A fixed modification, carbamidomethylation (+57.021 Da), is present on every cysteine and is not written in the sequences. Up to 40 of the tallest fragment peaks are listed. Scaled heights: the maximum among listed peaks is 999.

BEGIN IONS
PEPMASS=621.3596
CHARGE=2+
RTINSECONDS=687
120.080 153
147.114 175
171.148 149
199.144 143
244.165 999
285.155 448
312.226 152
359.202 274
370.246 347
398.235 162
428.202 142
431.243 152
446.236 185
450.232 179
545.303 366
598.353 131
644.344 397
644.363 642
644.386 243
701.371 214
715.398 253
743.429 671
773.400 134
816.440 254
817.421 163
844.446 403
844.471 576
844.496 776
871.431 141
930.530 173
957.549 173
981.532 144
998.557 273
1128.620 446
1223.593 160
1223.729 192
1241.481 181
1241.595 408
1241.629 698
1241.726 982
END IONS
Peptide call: IGNLTVVVSDPK, 99%
Chemical formula: C55H96N14O18
Calculated mass: 1240.7027 Da
Explained intensity: 45%
Backbone bonds with an ion: 8 of 11
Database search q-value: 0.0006
Neutral mass: 1240.705 Da
Ions assigned: 147.114 -> y1, 244.165 -> y2, 545.303 -> y5, 644.363 -> y6, 743.429 -> y7, 844.471 -> y8, 957.549 -> y9, 1128.620 -> y11, 285.155 -> b3, 398.235 -> b4, 598.353 -> b6, 998.557 -> b10, 981.532 -> b10-NH3, 370.246 -> a4, 171.148 -> internal VV-CO, 199.144 -> internal VV

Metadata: The sample was obtained from Strongyloides stercoralis. Sample conditions: material: infective third-stage larvae (iL3); time: 3 days agar plate culture; extract: RapiGest SF in TEAB lysate, tryptic digest. The protease here was trypsin. The experiment used TripleTOF 5600 as its mass spectrometer.